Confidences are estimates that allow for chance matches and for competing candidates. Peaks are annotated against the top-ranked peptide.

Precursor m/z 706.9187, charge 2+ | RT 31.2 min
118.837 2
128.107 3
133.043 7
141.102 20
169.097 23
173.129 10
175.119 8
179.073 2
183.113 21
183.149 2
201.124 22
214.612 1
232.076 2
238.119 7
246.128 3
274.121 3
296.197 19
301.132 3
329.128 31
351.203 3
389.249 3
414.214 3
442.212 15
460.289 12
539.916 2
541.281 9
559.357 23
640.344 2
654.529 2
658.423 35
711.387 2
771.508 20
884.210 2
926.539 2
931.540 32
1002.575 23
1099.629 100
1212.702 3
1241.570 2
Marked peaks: 133.04 (C(cam) immonium) | 141.10 (PA-CO internal) | 169.10 (PA internal) | 173.13 (a2) | 175.12 (y1) | 183.11 (b2-H2O) | 201.12 (b2) | 232.08 (AC[Carbamidomethyl] internal) | 246.13 (C[Carbamidomethyl]I-CO internal) | 274.12 (C[Carbamidomethyl]I internal) | 296.20 (b3-H2O) | 329.13 (PAC[Carbamidomethyl] internal) | 389.25 (y3) | 442.21 (IPAC[Carbamidomethyl] internal) | 460.29 (y4) | 541.28 (PAC[Carbamidomethyl]IV internal) | 559.36 (y5) | 640.34 (PAC[Carbamidomethyl]IVV internal) | 658.42 (y6) | 771.51 (y7) | 931.54 (y8) | 1002.58 (y9) | 1099.63 (y10) | 1212.70 (y11)
Leading candidate: VTIPAC[Carbamidomethyl]IVVATLR [99%]
Intensity explained: 92%
Bond coverage: 10 of 12
Precursor neutral mass: 1411.823 Da

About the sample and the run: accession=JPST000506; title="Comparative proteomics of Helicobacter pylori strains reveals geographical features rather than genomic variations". Sample details: organism: Helicobacter pylori. The peptides come from proteins digested with trypsin.